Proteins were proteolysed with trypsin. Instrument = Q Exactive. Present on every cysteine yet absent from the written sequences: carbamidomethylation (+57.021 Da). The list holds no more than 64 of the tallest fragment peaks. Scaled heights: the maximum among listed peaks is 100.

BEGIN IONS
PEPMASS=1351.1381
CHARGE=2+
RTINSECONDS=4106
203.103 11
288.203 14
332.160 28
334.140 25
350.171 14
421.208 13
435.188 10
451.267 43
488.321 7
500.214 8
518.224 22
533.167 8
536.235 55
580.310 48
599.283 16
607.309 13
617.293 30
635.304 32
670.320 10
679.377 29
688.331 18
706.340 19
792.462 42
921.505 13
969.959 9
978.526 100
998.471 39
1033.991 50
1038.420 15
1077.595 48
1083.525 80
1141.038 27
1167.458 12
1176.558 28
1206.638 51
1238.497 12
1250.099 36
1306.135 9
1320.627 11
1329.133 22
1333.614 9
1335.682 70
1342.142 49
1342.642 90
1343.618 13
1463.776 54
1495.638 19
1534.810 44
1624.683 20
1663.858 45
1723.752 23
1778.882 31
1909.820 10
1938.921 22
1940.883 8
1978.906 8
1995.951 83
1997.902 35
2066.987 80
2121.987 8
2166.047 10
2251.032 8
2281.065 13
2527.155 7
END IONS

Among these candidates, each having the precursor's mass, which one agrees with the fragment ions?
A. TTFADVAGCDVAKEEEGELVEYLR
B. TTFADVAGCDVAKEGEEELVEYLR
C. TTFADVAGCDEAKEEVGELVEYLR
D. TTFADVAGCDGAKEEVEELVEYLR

C, TTFADVAGCDEAKEEVGELVEYLR. Per candidate, the matched b and y ions number 33 for A, 31 for B, 40 for C and 31 for D.

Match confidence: very strong, 99%
Explained peaks: 288.203 y2, 451.267 y3, 580.310 y4, 679.377 y5, 792.462 y6, 921.505 y7, 978.526 y8, 1077.595 y9, 1206.638 y10, 1335.682 y11, 1463.776 y12, 1534.810 y13, 1663.858 y14, 1778.882 y15, 1938.921 y16, 969.959 y16²⁺, 1995.951 y17, 998.471 y17²⁺, 2066.987 y18, 1033.991 y18²⁺, 2166.047 y19, 1083.525 y19²⁺, 2281.065 y20, 1141.038 y20²⁺, 1176.558 y21²⁺, 1250.099 y22²⁺, 203.103 b2, 350.171 b3, 421.208 b4, 536.235 b5, 635.304 b6, 706.340 b7, 1038.420 b10, 1167.458 b11, 1238.497 b12, 1495.638 b14, 1624.683 b15, 1723.752 b16, 1909.820 b18, 2527.155 b23, 1978.906 y17-NH3, 332.160 b3-H2O, 518.224 b5-H2O, 617.293 b6-H2O, 688.331 b7-H2O, 607.309 a6, 1342.142 parent-H2O²⁺, 334.140 int FAD, 435.188 int TFAD, 1342.642 parent-H2O²⁺ isotope